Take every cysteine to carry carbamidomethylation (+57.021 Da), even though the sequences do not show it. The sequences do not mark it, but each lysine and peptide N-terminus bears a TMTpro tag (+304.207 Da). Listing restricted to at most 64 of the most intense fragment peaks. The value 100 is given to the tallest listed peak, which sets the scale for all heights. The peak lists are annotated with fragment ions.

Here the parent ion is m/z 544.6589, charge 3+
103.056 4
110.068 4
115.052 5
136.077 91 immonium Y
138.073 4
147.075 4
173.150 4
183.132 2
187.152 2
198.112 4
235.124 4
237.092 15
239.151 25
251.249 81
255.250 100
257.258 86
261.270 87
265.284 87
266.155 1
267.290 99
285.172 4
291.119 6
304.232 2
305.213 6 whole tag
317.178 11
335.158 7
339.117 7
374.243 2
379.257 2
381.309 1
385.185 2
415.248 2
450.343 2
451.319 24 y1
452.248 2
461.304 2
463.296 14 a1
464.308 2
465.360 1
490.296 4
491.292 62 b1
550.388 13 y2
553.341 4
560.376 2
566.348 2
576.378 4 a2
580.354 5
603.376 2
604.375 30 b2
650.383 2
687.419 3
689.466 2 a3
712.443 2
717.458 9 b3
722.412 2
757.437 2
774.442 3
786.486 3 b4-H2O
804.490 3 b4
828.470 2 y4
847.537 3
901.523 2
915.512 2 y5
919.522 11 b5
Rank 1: WLLSDYVK (confidence 99%)
Elemental formula: C66[13C]14H124N12[15N]4O19 | Calculated mass: 1630.9580 Da | Precursor mass error: -1.9 ppm | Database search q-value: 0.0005 | Neutral mass: 1630.955 Da | Order not fixed by the main ion series: none

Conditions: The sample derives from Cricetulus griseus. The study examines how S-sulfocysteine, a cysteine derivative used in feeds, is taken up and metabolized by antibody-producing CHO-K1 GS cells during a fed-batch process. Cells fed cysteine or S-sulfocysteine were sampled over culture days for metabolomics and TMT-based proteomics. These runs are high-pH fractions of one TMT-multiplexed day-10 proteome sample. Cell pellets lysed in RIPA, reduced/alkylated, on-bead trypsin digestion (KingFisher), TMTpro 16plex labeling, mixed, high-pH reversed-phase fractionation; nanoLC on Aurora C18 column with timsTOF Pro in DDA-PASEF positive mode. Experimental condition: run type: fraction series; strain: CHO-K1 GS; material: cells; extract: tryptic peptides, high pH reversed-phase fraction; fraction: fraction 4. Digestion enzyme: trypsin. For these measurements the instrument was timsTOF Pro.